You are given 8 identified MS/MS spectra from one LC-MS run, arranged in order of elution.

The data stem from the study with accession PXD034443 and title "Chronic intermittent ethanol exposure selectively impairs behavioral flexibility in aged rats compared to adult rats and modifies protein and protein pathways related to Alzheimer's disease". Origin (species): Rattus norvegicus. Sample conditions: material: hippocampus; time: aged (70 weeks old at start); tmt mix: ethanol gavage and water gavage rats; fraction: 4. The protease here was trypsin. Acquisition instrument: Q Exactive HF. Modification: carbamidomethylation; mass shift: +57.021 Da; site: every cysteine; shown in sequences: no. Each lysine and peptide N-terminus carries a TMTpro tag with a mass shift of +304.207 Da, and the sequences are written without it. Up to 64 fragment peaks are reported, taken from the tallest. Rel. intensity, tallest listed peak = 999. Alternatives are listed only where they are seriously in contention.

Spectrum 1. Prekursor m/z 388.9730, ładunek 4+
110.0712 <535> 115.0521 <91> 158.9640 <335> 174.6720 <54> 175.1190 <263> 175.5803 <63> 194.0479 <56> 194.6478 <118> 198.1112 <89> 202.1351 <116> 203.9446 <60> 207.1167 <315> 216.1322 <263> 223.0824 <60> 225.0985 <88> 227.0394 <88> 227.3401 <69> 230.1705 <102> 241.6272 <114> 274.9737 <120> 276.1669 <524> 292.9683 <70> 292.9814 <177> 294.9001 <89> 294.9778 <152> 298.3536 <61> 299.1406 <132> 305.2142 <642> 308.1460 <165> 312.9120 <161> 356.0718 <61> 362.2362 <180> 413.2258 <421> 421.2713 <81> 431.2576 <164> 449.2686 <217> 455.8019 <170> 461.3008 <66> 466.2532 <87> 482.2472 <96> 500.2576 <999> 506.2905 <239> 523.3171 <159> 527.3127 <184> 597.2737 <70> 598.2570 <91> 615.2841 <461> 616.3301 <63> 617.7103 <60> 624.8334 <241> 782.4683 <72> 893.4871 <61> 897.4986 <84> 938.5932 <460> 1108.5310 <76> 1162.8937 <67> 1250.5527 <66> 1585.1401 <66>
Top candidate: GSGKDSHTR
P(correct): 0.99
Bond coverage: 8 of 8
Identified fragments:
110.0712 <535>(H immonium) 115.0521 <91>(?) 158.9640 <335>(?) 174.6720 <54>(?) 175.1190 <263>(y1) 175.5803 <63>(?) 194.0479 <56>(?) 194.6478 <118>(?) 198.1112 <89>(y3-H2O++) 202.1351 <116>(?) 203.9446 <60>(?) 207.1167 <315>(y3++) 216.1322 <263>(?) 223.0824 <60>(?) 225.0985 <88>(int SH) 227.0394 <88>(?) 227.3401 <69>(?) 230.1705 <102>(?) 241.6272 <114>(y4-H2O++) 274.9737 <120>(?) 276.1669 <524>(y2) 292.9683 <70>(?) 292.9814 <177>(?) 294.9001 <89>(?) 294.9778 <152>(?) 298.3536 <61>(?) 299.1406 <132>(y5-H2O++) 305.2142 <642>(intact tag) 308.1460 <165>(y5++) 312.9120 <161>(?) 356.0718 <61>(?) 362.2362 <180>(b1) 413.2258 <421>(y3) 421.2713 <81>(a2) 431.2576 <164>(b2-H2O) 449.2686 <217>(b2) 455.8019 <170>(?) 461.3008 <66>(?) 466.2532 <87>(?) 482.2472 <96>(y4-H2O) 500.2576 <999>(y4) 506.2905 <239>(b3) 523.3171 <159>(?) 527.3127 <184>(b5++) 597.2737 <70>(y5-H2O) 598.2570 <91>(y5-NH3) 615.2841 <461>(y5) 616.3301 <63>(?) 617.7103 <60>(?) 624.8334 <241>(?) 782.4683 <72>(?) 893.4871 <61>(?) 897.4986 <84>(?) 938.5932 <460>(b4) 1108.5310 <76>(?) 1162.8937 <67>(?) 1250.5527 <66>(?) 1585.1401 <66>(?)

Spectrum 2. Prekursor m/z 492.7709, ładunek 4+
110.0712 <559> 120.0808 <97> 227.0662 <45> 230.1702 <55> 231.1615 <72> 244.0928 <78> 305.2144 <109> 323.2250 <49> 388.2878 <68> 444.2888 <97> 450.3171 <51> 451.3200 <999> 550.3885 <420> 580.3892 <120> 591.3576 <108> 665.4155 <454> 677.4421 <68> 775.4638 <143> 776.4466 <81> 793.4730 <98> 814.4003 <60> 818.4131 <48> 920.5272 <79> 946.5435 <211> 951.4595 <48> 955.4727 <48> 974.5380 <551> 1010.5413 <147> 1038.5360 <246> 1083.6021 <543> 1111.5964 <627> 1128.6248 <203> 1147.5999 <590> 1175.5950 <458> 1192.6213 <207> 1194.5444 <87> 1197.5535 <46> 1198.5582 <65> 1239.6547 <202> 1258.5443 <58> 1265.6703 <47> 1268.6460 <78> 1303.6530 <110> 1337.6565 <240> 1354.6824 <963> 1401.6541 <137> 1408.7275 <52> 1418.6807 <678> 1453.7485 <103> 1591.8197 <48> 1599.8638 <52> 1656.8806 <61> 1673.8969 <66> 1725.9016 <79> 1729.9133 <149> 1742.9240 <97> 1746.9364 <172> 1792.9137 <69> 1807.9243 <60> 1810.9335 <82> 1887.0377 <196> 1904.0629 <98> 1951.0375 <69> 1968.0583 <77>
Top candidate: RFPGM[Oxidation]EHQDVK
P(correct): 0.99
Bond coverage: 6 of 10
Identified fragments:
110.0712 <559>(H immonium) 120.0808 <97>(F immonium) 227.0662 <45>(?) 230.1702 <55>(?) 231.1615 <72>(b1++) 244.0928 <78>(int QD) 305.2144 <109>(intact tag) 323.2250 <49>(?) 388.2878 <68>(?) 444.2888 <97>(?) 450.3171 <51>(?) 451.3200 <999>(y1) 550.3885 <420>(y2) 580.3892 <120>(a2) 591.3576 <108>(b2-NH3) 665.4155 <454>(y3) 677.4421 <68>(a3) 775.4638 <143>(y4-H2O) 776.4466 <81>(y4-NH3) 793.4730 <98>(y4) 814.4003 <60>(?) 818.4131 <48>(?) 920.5272 <79>(?) 946.5435 <211>(?) 951.4595 <48>(?) 955.4727 <48>(?) 974.5380 <551>(b6-CH4SO) 1010.5413 <147>(a6) 1038.5360 <246>(b6) 1083.6021 <543>(?) 1111.5964 <627>(b7-CH4SO) 1128.6248 <203>(?) 1147.5999 <590>(a7) 1175.5950 <458>(b7) 1192.6213 <207>(?) 1194.5444 <87>(?) 1197.5535 <46>(?) 1198.5582 <65>(?) 1239.6547 <202>(b8-CH4SO) 1258.5443 <58>(?) 1265.6703 <47>(?) 1268.6460 <78>(?) 1303.6530 <110>(b8) 1337.6565 <240>(?) 1354.6824 <963>(b9-CH4SO) 1401.6541 <137>(b9-NH3) 1408.7275 <52>(?) 1418.6807 <678>(b9) 1453.7485 <103>(b10-CH4SO) 1591.8197 <48>(?) 1599.8638 <52>(?) 1656.8806 <61>(?) 1673.8969 <66>(?) 1725.9016 <79>(?) 1729.9133 <149>(?) 1742.9240 <97>(?) 1746.9364 <172>(?) 1792.9137 <69>(?) 1807.9243 <60>(?) 1810.9335 <82>(?) 1887.0377 <196>(?) 1904.0629 <98>(?) 1951.0375 <69>(?) 1968.0583 <77>(parent)

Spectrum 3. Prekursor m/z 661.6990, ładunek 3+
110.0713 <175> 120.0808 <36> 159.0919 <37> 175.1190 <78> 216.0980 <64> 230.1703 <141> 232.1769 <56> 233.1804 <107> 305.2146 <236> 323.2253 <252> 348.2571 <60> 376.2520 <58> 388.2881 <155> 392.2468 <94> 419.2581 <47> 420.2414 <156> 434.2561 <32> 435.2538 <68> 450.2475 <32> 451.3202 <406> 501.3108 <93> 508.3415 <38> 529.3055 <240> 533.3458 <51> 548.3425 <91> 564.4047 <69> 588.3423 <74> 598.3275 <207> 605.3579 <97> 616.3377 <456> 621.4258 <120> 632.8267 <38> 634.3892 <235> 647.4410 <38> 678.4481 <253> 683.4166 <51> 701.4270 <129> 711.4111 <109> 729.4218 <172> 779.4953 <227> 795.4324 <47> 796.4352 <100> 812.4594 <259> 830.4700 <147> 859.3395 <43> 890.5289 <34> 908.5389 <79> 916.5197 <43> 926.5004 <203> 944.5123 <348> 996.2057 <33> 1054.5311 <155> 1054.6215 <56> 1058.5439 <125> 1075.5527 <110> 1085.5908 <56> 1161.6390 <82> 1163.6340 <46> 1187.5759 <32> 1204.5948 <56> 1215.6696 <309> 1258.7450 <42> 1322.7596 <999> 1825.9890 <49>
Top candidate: SHSITNMETGGLK
P(correct): 0.99
Bond coverage: 12 of 12
Identified fragments:
110.0713 <175>(H immonium) 120.0808 <36>(?) 159.0919 <37>(?) 175.1190 <78>(?) 216.0980 <64>(int TN) 230.1703 <141>(?) 232.1769 <56>(?) 233.1804 <107>(?) 305.2146 <236>(intact tag) 323.2253 <252>(?) 348.2571 <60>(?) 376.2520 <58>(?) 388.2881 <155>(?) 392.2468 <94>(b1) 419.2581 <47>(?) 420.2414 <156>(?) 434.2561 <32>(?) 435.2538 <68>(?) 450.2475 <32>(?) 451.3202 <406>(y1) 501.3108 <93>(a2) 508.3415 <38>(?) 529.3055 <240>(b2) 533.3458 <51>(?) 548.3425 <91>(?) 564.4047 <69>(y2) 588.3423 <74>(a3) 598.3275 <207>(b3-H2O) 605.3579 <97>(?) 616.3377 <456>(b3) 621.4258 <120>(y3) 632.8267 <38>(?) 634.3892 <235>(?) 647.4410 <38>(?) 678.4481 <253>(y4) 683.4166 <51>(?) 701.4270 <129>(a4) 711.4111 <109>(b4-H2O) 729.4218 <172>(b4) 779.4953 <227>(y5) 795.4324 <47>(?) 796.4352 <100>(?) 812.4594 <259>(b5-H2O) 830.4700 <147>(b5) 859.3395 <43>(?) 890.5289 <34>(y6-H2O) 908.5389 <79>(y6) 916.5197 <43>(a6) 926.5004 <203>(b6-H2O) 944.5123 <348>(b6) 996.2057 <33>(?) 1054.5311 <155>(?) 1054.6215 <56>(?) 1058.5439 <125>(?) 1075.5527 <110>(b7) 1085.5908 <56>(?) 1161.6390 <82>(?) 1163.6340 <46>(?) 1187.5759 <32>(b8-NH3) 1204.5948 <56>(b8) 1215.6696 <309>(?) 1258.7450 <42>(?) 1322.7596 <999>(?) 1825.9890 <49>(?)

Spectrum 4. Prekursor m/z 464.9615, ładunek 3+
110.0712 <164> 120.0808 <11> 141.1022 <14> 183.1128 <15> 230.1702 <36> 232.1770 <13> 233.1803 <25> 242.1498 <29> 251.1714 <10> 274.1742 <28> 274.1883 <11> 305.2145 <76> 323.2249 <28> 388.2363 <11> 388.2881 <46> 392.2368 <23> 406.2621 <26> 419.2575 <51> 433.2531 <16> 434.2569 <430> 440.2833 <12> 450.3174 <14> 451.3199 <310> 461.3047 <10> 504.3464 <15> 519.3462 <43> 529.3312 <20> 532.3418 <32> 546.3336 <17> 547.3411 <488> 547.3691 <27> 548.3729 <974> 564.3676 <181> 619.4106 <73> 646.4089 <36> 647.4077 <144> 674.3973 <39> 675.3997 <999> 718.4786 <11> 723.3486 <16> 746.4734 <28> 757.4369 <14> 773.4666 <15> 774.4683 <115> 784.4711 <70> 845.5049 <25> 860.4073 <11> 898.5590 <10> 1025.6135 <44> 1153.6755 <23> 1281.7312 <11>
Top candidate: ELQVAPK
P(correct): 0.99
Bond coverage: 6 of 6
Identified fragments:
110.0712 <164>(?) 120.0808 <11>(?) 141.1022 <14>(?) 183.1128 <15>(?) 230.1702 <36>(?) 232.1770 <13>(?) 233.1803 <25>(?) 242.1498 <29>(int LQ) 251.1714 <10>(?) 274.1742 <28>(?) 274.1883 <11>(?) 305.2145 <76>(intact tag) 323.2249 <28>(?) 388.2363 <11>(?) 388.2881 <46>(?) 392.2368 <23>(?) 406.2621 <26>(a1) 419.2575 <51>(?) 433.2531 <16>(?) 434.2569 <430>(b1) 440.2833 <12>(?) 450.3174 <14>(?) 451.3199 <310>(y1) 461.3047 <10>(?) 504.3464 <15>(?) 519.3462 <43>(a2) 529.3312 <20>(b2-H2O) 532.3418 <32>(?) 546.3336 <17>(?) 547.3411 <488>(b2) 547.3691 <27>(?) 548.3729 <974>(y2) 564.3676 <181>(?) 619.4106 <73>(y3) 646.4089 <36>(?) 647.4077 <144>(a3) 674.3973 <39>(?) 675.3997 <999>(b3) 718.4786 <11>(y4) 723.3486 <16>(?) 746.4734 <28>(a4) 757.4369 <14>(b4-NH3) 773.4666 <15>(?) 774.4683 <115>(b4) 784.4711 <70>(?) 845.5049 <25>(b5) 860.4073 <11>(?) 898.5590 <10>(?) 1025.6135 <44>(?) 1153.6755 <23>(?) 1281.7312 <11>(?)

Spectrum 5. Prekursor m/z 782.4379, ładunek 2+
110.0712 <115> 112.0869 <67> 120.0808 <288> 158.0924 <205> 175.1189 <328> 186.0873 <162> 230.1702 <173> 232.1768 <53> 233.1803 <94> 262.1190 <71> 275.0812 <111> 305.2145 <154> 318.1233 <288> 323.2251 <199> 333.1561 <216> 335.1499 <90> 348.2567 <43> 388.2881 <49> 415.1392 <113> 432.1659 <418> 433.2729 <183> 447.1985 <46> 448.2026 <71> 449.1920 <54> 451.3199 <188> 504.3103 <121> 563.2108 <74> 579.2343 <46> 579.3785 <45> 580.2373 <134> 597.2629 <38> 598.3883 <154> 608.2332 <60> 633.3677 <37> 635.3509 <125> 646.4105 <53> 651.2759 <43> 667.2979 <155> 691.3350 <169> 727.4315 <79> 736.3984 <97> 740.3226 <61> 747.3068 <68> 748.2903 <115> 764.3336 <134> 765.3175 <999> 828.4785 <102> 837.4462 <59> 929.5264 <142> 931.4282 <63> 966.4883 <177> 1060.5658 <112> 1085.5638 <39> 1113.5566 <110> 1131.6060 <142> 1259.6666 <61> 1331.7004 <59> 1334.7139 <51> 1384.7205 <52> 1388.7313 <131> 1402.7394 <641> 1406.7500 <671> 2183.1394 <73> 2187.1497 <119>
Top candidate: QAMTTEFK
P(correct): 0.99
Bond coverage: 7 of 7
Identified fragments:
110.0712 <115>(?) 112.0869 <67>(?) 120.0808 <288>(F immonium) 158.0924 <205>(?) 175.1189 <328>(?) 186.0873 <162>(?) 230.1702 <173>(?) 232.1768 <53>(?) 233.1803 <94>(?) 262.1190 <71>(?) 275.0812 <111>(?) 305.2145 <154>(intact tag) 318.1233 <288>(?) 323.2251 <199>(?) 333.1561 <216>(?) 335.1499 <90>(?) 348.2567 <43>(?) 388.2881 <49>(?) 415.1392 <113>(?) 432.1659 <418>(?) 433.2729 <183>(b1) 447.1985 <46>(?) 448.2026 <71>(?) 449.1920 <54>(?) 451.3199 <188>(y1) 504.3103 <121>(b2) 563.2108 <74>(?) 579.2343 <46>(?) 579.3785 <45>(?) 580.2373 <134>(?) 597.2629 <38>(?) 598.3883 <154>(y2) 608.2332 <60>(?) 633.3677 <37>(?) 635.3509 <125>(b3) 646.4105 <53>(?) 651.2759 <43>(?) 667.2979 <155>(?) 691.3350 <169>(?) 727.4315 <79>(y3) 736.3984 <97>(b4) 740.3226 <61>(?) 747.3068 <68>(?) 748.2903 <115>(?) 764.3336 <134>(?) 765.3175 <999>(?) 828.4785 <102>(y4) 837.4462 <59>(b5) 929.5264 <142>(y5) 931.4282 <63>(?) 966.4883 <177>(b6) 1060.5658 <112>(y6) 1085.5638 <39>(a7) 1113.5566 <110>(b7) 1131.6060 <142>(y7) 1259.6666 <61>(?) 1331.7004 <59>(?) 1334.7139 <51>(?) 1384.7205 <52>(?) 1388.7313 <131>(?) 1402.7394 <641>(?) 1406.7500 <671>(?) 2183.1394 <73>(?) 2187.1497 <119>(?)

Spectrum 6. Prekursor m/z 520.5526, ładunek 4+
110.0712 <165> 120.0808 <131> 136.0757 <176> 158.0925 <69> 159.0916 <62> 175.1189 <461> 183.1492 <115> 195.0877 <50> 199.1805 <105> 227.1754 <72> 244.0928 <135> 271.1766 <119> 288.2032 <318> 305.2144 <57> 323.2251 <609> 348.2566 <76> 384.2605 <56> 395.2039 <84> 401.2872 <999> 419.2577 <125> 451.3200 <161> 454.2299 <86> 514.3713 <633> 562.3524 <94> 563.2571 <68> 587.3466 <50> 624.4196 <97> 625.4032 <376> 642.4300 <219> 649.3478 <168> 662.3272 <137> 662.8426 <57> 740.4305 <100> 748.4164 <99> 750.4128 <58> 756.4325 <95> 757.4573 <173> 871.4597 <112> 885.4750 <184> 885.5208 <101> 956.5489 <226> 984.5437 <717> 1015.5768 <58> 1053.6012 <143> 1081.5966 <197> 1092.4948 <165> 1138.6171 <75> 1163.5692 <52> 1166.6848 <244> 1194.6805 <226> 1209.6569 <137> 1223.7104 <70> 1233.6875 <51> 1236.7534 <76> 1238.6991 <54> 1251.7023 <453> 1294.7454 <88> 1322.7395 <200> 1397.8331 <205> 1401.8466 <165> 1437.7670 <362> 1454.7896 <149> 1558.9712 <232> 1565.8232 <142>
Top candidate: LDGHGTVPLGADQILLR
P(correct): 0.99
Bond coverage: 11 of 16
Identified fragments:
110.0712 <165>(H immonium) 120.0808 <131>(?) 136.0757 <176>(?) 158.0925 <69>(y1-NH3) 159.0916 <62>(?) 175.1189 <461>(y1) 183.1492 <115>(?) 195.0877 <50>(int GH) 199.1805 <105>(int IL-CO) 227.1754 <72>(int IL) 244.0928 <135>(int DQ) 271.1766 <119>(y2-NH3) 288.2032 <318>(y2) 305.2144 <57>(intact tag) 323.2251 <609>(?) 348.2566 <76>(?) 384.2605 <56>(y3-NH3) 395.2039 <84>(int HGTV) 401.2872 <999>(y3) 419.2577 <125>(?) 451.3200 <161>(?) 454.2299 <86>(int PLGAD) 514.3713 <633>(y4) 562.3524 <94>(a3) 563.2571 <68>(?) 587.3466 <50>(?) 624.4196 <97>(?) 625.4032 <376>(y5-NH3) 642.4300 <219>(y5) 649.3478 <168>(?) 662.3272 <137>(?) 662.8426 <57>(?) 740.4305 <100>(y6-NH3) 748.4164 <99>(?) 750.4128 <58>(?) 756.4325 <95>(?) 757.4573 <173>(y6) 871.4597 <112>(?) 885.4750 <184>(b6) 885.5208 <101>(y8) 956.5489 <226>(a7) 984.5437 <717>(b7) 1015.5768 <58>(?) 1053.6012 <143>(a8) 1081.5966 <197>(b8) 1092.4948 <165>(?) 1138.6171 <75>(?) 1163.5692 <52>(?) 1166.6848 <244>(a9) 1194.6805 <226>(b9) 1209.6569 <137>(?) 1223.7104 <70>(a10) 1233.6875 <51>(b10-H2O) 1236.7534 <76>(?) 1238.6991 <54>(?) 1251.7023 <453>(b10) 1294.7454 <88>(a11) 1322.7395 <200>(b11) 1397.8331 <205>(?) 1401.8466 <165>(?) 1437.7670 <362>(b12) 1454.7896 <149>(?) 1558.9712 <232>(?) 1565.8232 <142>(b13)

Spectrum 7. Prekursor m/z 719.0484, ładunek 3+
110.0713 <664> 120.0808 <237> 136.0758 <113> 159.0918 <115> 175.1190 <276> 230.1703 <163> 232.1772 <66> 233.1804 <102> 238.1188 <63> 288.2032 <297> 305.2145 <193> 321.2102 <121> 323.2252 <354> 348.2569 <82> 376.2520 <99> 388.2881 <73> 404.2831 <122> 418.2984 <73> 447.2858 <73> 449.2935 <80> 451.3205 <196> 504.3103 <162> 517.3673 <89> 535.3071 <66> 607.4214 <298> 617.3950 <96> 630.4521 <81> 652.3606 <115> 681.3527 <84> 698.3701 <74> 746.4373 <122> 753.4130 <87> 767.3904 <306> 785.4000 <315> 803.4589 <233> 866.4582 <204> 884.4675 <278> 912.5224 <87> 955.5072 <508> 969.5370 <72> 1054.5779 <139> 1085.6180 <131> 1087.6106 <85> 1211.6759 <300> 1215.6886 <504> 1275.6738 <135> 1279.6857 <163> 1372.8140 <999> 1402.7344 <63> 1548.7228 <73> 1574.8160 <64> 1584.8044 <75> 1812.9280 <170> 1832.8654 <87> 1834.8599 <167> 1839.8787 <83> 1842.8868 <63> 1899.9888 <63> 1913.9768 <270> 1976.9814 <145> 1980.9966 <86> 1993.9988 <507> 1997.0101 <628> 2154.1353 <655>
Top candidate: FEATWETTYDKR
P(correct): 0.90
Bond coverage: 6 of 11
Identified fragments:
110.0713 <664>(?) 120.0808 <237>(F immonium) 136.0758 <113>(Y immonium) 159.0918 <115>(W immonium) 175.1190 <276>(y1) 230.1703 <163>(?) 232.1772 <66>(?) 233.1804 <102>(?) 238.1188 <63>(?) 288.2032 <297>(?) 305.2145 <193>(intact tag) 321.2102 <121>(?) 323.2252 <354>(?) 348.2569 <82>(?) 376.2520 <99>(?) 388.2881 <73>(?) 404.2831 <122>(?) 418.2984 <73>(?) 447.2858 <73>(?) 449.2935 <80>(?) 451.3205 <196>(?) 504.3103 <162>(?) 517.3673 <89>(?) 535.3071 <66>(y6-H2O++) 607.4214 <298>(y2) 617.3950 <96>(?) 630.4521 <81>(?) 652.3606 <115>(b3) 681.3527 <84>(?) 698.3701 <74>(?) 746.4373 <122>(?) 753.4130 <87>(b4) 767.3904 <306>(?) 785.4000 <315>(?) 803.4589 <233>(?) 866.4582 <204>(?) 884.4675 <278>(?) 912.5224 <87>(?) 955.5072 <508>(?) 969.5370 <72>(y5-NH3) 1054.5779 <139>(?) 1085.6180 <131>(?) 1087.6106 <85>(y6) 1211.6759 <300>(?) 1215.6886 <504>(?) 1275.6738 <135>(?) 1279.6857 <163>(?) 1372.8140 <999>(?) 1402.7344 <63>(y8) 1548.7228 <73>(b10) 1574.8160 <64>(y10) 1584.8044 <75>(?) 1812.9280 <170>(?) 1832.8654 <87>(?) 1834.8599 <167>(?) 1839.8787 <83>(?) 1842.8868 <63>(?) 1899.9888 <63>(?) 1913.9768 <270>(?) 1976.9814 <145>(?) 1980.9966 <86>(?) 1993.9988 <507>(?) 1997.0101 <628>(?) 2154.1353 <655>(?)

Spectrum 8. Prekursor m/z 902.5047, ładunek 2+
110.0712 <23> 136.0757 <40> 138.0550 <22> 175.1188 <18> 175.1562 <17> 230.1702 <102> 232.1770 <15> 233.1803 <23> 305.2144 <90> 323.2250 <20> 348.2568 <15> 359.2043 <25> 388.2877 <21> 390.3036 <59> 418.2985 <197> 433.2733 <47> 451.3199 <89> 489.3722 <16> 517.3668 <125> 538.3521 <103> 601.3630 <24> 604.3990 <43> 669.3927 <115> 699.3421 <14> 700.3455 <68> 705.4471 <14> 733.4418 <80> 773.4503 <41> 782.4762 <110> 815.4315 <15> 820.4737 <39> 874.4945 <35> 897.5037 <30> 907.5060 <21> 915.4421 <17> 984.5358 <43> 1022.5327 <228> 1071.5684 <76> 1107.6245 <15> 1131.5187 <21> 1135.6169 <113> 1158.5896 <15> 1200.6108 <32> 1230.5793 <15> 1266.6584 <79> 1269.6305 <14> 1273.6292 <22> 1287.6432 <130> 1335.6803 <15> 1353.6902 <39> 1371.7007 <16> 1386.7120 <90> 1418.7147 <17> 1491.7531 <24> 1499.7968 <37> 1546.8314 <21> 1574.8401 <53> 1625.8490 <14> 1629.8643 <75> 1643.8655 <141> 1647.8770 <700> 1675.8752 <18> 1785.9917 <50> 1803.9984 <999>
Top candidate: LVSESSDIMSK
P(correct): 0.99
Bond coverage: 10 of 10
Identified fragments:
110.0712 <23>(?) 136.0757 <40>(?) 138.0550 <22>(?) 175.1188 <18>(?) 175.1562 <17>(?) 230.1702 <102>(?) 232.1770 <15>(?) 233.1803 <23>(?) 305.2144 <90>(intact tag) 323.2250 <20>(?) 348.2568 <15>(?) 359.2043 <25>(?) 388.2877 <21>(?) 390.3036 <59>(a1) 418.2985 <197>(b1) 433.2733 <47>(?) 451.3199 <89>(y1) 489.3722 <16>(a2) 517.3668 <125>(b2) 538.3521 <103>(y2) 601.3630 <24>(?) 604.3990 <43>(b3) 669.3927 <115>(y3) 699.3421 <14>(?) 700.3455 <68>(?) 705.4471 <14>(a4) 733.4418 <80>(b4) 773.4503 <41>(?) 782.4762 <110>(y4) 815.4315 <15>(?) 820.4737 <39>(b5) 874.4945 <35>(?) 897.5037 <30>(y5) 907.5060 <21>(b6) 915.4421 <17>(?) 984.5358 <43>(y6) 1022.5327 <228>(b7) 1071.5684 <76>(y7) 1107.6245 <15>(a8) 1131.5187 <21>(?) 1135.6169 <113>(b8) 1158.5896 <15>(?) 1200.6108 <32>(y8) 1230.5793 <15>(?) 1266.6584 <79>(b9) 1269.6305 <14>(y9-H2O) 1273.6292 <22>(?) 1287.6432 <130>(y9) 1335.6803 <15>(b10-H2O) 1353.6902 <39>(b10) 1371.7007 <16>(?) 1386.7120 <90>(y10) 1418.7147 <17>(?) 1491.7531 <24>(?) 1499.7968 <37>(?) 1546.8314 <21>(?) 1574.8401 <53>(?) 1625.8490 <14>(?) 1629.8643 <75>(?) 1643.8655 <141>(?) 1647.8770 <700>(?) 1675.8752 <18>(?) 1785.9917 <50>(?) 1803.9984 <999>(parent)